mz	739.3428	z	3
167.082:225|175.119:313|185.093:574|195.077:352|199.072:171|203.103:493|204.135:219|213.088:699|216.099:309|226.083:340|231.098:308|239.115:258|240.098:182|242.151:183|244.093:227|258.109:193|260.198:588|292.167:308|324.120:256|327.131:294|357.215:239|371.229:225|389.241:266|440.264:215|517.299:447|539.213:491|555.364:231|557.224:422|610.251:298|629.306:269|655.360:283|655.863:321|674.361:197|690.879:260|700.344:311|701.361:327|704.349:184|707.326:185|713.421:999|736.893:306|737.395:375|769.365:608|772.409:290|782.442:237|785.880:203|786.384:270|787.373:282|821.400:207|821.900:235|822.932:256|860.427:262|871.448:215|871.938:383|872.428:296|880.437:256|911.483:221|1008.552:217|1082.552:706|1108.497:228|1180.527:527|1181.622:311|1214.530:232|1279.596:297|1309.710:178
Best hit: ETENTAYKVGNES[Phospho]PVQELK
Match confidence: very strong
Modified residues: phosphorylation on S13; Precursor mass error: +0.9 ppm; Explained intensity: 59%; Observed mass: 2215.007 Da
Fragment ions:
a2	203.103
b2-H2O	213.088
int. NT	216.099
int. EN-H2O	226.083
b2	231.098
int. QE-H2O	240.098
int. EN	244.093
int. QE	258.109
y2	260.198
int. YK	292.167
y6 2+	357.215
y3-H2O	371.229
y3	389.241
y4	517.299
b5-H2O	557.224
y12-H3PO4 2+	655.360
y12-H3PO4 2+ M+1	655.863
y12 2+	704.349
y6	713.421
y13-H3PO4 2+	736.893
y13-H3PO4 2+ M+1	737.395
y14-H3PO4 2+	772.409
y7-H3PO4	782.442
y13 2+	785.880
y13 2+ M+1	786.384
y14 2+	821.400
y14 2+ M+1	821.900
y15-H3PO4 2+	822.932
y8-H3PO4	911.483
y10-H3PO4	1082.552
parent 2+	1108.497
y10	1180.527
y11-H3PO4	1181.622
y11	1279.596
y12-H3PO4	1309.710

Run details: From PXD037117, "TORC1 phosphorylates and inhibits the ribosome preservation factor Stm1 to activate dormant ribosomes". Organisms in this study: Saccharomyces cerevisiae and Homo sapiens. Instrument of acquisition: Orbitrap Fusion Lumos.